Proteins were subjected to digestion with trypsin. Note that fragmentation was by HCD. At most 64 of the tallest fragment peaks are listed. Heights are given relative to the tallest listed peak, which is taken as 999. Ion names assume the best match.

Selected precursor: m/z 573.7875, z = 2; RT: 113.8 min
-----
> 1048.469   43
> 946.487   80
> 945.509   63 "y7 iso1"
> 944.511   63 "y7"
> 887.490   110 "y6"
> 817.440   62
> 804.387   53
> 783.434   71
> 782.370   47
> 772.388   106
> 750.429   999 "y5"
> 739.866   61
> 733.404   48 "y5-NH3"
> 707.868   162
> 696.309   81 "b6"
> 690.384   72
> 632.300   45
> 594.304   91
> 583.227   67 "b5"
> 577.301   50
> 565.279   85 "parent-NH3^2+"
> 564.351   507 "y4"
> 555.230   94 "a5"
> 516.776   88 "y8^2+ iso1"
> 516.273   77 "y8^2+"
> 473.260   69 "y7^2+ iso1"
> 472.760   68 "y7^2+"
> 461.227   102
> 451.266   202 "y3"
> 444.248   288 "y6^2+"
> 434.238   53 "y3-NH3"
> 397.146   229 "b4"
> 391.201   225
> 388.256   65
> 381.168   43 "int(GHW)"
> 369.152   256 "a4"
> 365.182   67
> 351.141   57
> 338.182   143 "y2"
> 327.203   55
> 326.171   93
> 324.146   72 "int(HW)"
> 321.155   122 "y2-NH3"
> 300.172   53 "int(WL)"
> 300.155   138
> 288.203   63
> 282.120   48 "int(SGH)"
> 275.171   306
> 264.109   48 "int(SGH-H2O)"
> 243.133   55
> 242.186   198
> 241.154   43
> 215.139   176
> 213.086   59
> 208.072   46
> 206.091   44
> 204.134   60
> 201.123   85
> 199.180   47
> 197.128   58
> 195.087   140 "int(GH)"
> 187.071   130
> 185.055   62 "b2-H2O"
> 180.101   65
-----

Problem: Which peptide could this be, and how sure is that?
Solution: DSGHWLLYR
Posterior probability: 99%
Other possibilities: -

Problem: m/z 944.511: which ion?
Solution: The peak at m/z 944.511 is assigned to y7, which represents the last 7 residues (GHWLLYR), charge 1+.

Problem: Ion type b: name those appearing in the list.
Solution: b4, b5 and b6.

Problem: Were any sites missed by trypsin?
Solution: None.